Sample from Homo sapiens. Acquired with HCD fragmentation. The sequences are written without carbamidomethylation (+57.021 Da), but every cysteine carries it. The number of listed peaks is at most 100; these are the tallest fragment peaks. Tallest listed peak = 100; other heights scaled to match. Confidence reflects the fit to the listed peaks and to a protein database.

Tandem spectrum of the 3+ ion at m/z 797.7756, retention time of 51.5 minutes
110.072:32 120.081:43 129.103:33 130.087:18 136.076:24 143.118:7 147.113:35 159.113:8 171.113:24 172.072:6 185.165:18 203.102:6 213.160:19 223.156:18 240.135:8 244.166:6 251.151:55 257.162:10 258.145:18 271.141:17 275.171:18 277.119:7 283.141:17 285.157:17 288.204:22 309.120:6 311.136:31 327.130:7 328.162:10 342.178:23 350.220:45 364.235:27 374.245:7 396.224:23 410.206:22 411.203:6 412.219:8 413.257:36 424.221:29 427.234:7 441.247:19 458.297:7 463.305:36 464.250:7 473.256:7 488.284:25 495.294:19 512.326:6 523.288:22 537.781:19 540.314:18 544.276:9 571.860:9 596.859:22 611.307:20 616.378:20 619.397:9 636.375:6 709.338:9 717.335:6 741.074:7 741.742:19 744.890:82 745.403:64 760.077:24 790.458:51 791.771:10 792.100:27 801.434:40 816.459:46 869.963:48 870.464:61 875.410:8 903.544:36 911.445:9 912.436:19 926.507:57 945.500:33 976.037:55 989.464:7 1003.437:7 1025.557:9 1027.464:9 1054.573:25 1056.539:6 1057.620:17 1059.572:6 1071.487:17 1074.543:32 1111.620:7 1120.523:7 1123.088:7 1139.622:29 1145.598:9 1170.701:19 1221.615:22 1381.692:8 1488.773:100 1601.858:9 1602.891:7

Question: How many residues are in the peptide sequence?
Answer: 22 residues in total.

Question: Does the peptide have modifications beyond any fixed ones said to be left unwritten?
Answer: No, nothing to report.

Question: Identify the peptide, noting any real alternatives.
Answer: IGNGVVIHLPGLFEEAEKNVQK 99%

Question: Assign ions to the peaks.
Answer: 1488.77 y13+; 744.89 y13++; 870.46 y15++ isotope; 926.51 y16++; 251.15 internal IH; 976.04 y17++; 790.46 b8+; 869.96 y15++; 816.46 y7+; 350.22 internal VIH; 120.08 imm F; 801.43 y14++; 903.54 b9+; 463.31 internal VIHL; 147.11 y1+; 129.10 y1-H2O+; 945.50 y8+; 1074.54 y9+; 110.07 imm H; 1139.62 y21++; 424.22 b5-NH3+; 792.10 parent-NH3+++; 364.24 internal IHL; 488.28 y4+; 171.11 b2+; 760.08 y21+++; 342.18 b4+; 523.29 b6-NH3+; 1221.62 y10+; 616.38 y5+; 611.31 y10++; 441.25 b5+; 537.78 y9++; 1170.70 b12+; 213.16 internal VI; 275.17 y2+; 223.16 internal IH-CO; 258.15 y2-NH3+; 185.17 internal VI-CO; 540.31 b6+; 130.09 y1-NH3+; 271.14 internal NGV; 1057.62 b11+; 285.16 b3+; 328.16 internal GNGV; 257.16 a3+; 791.77 parent-H2O+++; 1601.86 y14+; 544.28 internal PGLFE; 464.25 y8-H2O++; 374.25 y3+; 741.07 y20+++; 143.12 a2+; 277.12 internal FE; 473.26 y8++; 636.38 b7-NH3+; 172.07 internal GN; 1056.54 y9-H2O+